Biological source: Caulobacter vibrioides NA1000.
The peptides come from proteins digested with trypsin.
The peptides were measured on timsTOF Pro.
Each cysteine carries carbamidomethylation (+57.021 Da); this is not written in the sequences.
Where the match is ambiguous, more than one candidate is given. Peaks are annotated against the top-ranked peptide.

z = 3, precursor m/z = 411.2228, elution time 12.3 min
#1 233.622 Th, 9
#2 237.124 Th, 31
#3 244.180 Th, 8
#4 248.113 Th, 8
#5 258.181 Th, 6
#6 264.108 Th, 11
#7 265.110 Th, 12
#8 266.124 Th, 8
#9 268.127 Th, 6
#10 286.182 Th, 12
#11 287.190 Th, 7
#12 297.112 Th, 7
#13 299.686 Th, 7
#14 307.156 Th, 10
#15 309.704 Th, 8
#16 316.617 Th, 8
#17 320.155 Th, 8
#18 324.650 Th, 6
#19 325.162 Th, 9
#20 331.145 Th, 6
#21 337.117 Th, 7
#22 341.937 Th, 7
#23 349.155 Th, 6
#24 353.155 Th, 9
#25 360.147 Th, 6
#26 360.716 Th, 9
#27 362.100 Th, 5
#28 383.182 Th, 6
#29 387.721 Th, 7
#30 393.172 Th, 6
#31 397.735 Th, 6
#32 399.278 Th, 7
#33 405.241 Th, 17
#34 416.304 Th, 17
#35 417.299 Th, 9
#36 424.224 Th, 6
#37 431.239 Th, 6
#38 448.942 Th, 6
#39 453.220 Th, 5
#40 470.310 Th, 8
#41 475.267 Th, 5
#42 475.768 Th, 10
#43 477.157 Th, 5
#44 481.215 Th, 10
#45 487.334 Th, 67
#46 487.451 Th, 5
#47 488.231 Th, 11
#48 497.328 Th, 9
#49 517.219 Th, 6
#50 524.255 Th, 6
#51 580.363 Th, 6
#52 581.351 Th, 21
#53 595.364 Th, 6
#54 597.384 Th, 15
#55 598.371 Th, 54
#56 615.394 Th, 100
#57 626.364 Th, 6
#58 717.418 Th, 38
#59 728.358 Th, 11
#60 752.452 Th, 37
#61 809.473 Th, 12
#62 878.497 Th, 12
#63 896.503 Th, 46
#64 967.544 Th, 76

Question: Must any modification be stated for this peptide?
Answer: No, none to report.

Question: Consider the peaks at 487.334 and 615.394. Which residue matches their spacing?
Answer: They sit 128.060 apart, and that matches glutamine (Q) (residue mass 128.059).

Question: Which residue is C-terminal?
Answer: Arginine (R).

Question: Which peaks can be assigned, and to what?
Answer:
y4 487.33
y5 615.39
y6 752.45
y7 809.47
y7 2+ 405.24
y8 896.50
y9 967.54
y4-NH3 470.31
y5-NH3 598.37
y5-NH3 2+ 299.69
y8-H2O 878.50
y9-H2O 2+ 475.27
a2 237.12
internal-HQ 266.12
internal-ASGH 353.16

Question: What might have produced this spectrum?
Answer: TYASGHQALKR
How sure: almost certain, 99%

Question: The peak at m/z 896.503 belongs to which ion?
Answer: m/z 896.503 is identified as y8, representing the last 8 residues (SGHQALKR), charge 1+.

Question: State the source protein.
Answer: ABC transporter ATP-binding protein (CCNA_03483, A0A0H3CCD9), residues 19 to 29.